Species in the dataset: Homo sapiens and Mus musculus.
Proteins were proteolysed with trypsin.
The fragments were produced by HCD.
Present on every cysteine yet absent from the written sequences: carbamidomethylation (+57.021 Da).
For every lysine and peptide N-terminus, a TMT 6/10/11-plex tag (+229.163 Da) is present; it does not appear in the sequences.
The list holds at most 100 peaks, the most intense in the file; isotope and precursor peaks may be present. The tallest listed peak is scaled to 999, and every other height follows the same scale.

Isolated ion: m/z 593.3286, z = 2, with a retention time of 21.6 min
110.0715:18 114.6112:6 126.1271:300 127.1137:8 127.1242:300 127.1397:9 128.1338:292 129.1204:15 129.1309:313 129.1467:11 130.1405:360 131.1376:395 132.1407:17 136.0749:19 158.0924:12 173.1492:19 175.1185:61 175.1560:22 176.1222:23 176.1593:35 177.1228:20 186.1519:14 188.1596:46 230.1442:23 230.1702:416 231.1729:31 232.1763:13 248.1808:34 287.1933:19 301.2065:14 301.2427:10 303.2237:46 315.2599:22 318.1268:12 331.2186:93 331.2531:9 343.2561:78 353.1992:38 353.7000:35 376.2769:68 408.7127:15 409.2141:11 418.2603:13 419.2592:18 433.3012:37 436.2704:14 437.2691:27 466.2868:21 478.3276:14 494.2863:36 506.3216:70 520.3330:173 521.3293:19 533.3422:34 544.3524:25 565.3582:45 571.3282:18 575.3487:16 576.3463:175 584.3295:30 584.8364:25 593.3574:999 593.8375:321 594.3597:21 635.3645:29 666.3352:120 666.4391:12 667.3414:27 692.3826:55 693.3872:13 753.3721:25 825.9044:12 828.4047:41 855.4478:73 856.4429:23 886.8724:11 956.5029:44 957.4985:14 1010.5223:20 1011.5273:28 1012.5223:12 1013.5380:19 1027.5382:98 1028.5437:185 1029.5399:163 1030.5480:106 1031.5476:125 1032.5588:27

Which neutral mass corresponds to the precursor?
(m/z − 1.00728) × 2 = 1184.643 Da.

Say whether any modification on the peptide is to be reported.
No, none to report.

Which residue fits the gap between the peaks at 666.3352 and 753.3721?
The peaks are 87.0369 apart, matching serine (S) with residue mass 87.0320.

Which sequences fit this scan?
TYGDSGK (confident)

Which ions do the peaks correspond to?
reporter ion = 126.1271; reporter ion = 127.1242; reporter ion = 127.1397; reporter ion = 128.1338; reporter ion = 129.1309; reporter ion = 130.1405; reporter ion = 131.1376; reporter ion iso1 = 132.1407; imm Y = 136.0749; intact tag = 230.1702; intact tag iso1 = 231.1729; a1 = 303.2237; b1 = 331.2186; y1 = 376.2769; y2 = 433.3012; a2 = 466.2868; b2 = 494.2863; y3 = 520.3330; prec-H2O++ = 584.3295; prec-H2O++ iso1 = 584.8364; y4 = 635.3645; b4 = 666.3352; b4 iso1 = 667.3414; y5 = 692.3826; y5 iso1 = 693.3872; b5 = 753.3721; y6 = 855.4478

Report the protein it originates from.
Nucleolar protein 4 (NOL4, O94818, Homo sapiens), residues 18 to 24 (shared; other genes: 1).

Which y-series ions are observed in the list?
y1, y2, y3, y4, y5 and y6.

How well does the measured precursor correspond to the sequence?
The theoretical m/z is 593.3294, which gives an error of -1.4 ppm.

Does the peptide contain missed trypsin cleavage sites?
Zero.